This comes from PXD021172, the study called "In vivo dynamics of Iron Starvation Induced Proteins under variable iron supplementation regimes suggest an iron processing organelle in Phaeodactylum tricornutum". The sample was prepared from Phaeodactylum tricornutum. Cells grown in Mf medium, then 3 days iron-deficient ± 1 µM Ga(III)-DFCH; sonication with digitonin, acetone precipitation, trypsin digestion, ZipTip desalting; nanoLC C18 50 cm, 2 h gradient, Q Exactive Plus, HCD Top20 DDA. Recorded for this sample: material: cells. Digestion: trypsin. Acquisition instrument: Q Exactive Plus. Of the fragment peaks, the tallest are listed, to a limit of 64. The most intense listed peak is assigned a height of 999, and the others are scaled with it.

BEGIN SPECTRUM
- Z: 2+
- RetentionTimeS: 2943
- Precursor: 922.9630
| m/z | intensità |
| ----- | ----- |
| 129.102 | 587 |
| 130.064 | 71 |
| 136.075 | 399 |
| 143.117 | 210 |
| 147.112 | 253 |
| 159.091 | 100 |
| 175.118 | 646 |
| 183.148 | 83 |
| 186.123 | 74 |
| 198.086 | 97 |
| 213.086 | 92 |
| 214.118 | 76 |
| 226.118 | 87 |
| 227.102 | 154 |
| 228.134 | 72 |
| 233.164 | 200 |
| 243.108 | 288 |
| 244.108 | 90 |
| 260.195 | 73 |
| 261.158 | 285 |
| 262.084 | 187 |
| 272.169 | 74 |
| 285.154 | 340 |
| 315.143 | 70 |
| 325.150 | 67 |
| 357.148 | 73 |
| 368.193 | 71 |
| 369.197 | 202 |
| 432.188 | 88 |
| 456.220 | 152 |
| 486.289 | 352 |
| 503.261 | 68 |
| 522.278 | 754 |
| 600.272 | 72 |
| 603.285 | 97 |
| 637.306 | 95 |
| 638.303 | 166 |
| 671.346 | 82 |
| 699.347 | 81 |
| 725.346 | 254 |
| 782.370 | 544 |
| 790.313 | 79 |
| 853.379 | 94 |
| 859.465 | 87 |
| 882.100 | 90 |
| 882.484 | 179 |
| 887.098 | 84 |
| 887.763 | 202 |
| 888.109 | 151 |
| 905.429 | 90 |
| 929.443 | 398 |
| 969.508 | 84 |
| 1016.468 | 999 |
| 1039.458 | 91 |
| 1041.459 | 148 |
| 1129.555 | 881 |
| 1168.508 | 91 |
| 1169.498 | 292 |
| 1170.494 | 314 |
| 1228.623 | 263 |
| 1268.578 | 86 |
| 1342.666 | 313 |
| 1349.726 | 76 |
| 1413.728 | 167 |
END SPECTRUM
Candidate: IFNQNVISFGPC[Carbamidomethyl]VGHR 99%
Modifications: carbamidomethylation on C12
Elemental formula: C82H125N25O22S
Monoisotopic mass: 1843.9152 Da
Explained intensity: 41%
Bonds covered: 10 of 15
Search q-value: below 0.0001
Stretches of unproven order: I1-F2, N3-Q4, P11-V13, G14-H15
Marked peaks:
mz,ion
175.118,y1
233.164,a2
261.158,b2
357.148,internal NQN
369.197,y3
456.220,internal NQNV
503.261,b4
600.272,b5-NH3
699.347,b6-NH3
725.346,y6
782.370,y7
929.443,y8
1016.468,y9
1129.555,y10
1228.623,y11
1342.666,y12